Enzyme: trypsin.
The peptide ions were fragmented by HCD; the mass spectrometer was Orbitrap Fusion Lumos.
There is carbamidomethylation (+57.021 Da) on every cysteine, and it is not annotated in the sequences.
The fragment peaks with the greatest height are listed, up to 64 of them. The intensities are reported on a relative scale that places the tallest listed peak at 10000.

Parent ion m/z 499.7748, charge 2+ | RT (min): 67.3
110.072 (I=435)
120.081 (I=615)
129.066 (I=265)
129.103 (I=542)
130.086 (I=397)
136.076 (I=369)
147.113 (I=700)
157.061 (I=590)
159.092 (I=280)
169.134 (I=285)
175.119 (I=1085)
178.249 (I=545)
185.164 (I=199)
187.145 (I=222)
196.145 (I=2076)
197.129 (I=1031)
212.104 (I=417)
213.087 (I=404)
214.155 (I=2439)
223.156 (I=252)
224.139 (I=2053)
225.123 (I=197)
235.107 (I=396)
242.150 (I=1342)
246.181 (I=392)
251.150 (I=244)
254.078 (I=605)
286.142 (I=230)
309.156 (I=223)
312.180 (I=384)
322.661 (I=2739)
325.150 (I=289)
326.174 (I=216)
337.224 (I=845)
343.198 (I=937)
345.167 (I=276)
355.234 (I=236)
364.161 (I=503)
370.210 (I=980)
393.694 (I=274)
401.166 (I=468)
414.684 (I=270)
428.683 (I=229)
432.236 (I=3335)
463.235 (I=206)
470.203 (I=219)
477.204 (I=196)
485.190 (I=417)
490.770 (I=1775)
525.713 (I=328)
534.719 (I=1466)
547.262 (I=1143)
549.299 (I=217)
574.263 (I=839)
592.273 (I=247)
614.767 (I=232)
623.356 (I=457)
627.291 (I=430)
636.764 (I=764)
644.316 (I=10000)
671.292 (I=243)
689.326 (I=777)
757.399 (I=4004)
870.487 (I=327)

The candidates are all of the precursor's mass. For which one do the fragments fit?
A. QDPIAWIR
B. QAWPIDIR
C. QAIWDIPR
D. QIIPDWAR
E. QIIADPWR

Candidate D: QIIPDWAR.

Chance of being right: 99%
Fragment assignments: y(5) = 644.316 | y(6) = 757.399 | y(3) = 432.236 | y(5)++ = 322.661 | a(2) = 214.155 | b(2)-H2O = 224.139 | prec-H2O++ = 490.770 | b(2) = 242.150 | y(4) = 547.262 | y(1) = 175.119 | b(3)-H2O = 337.224 | y(5)-NH3 = 627.291 | int(PD) = 213.087 | y(7) = 870.487 | immonium W = 159.092 | b(3) = 355.234 | int(PDWA) = 470.203 | b(5)-H2O = 549.299 | int(IPD) = 326.174 | b(2)-NH3 = 225.123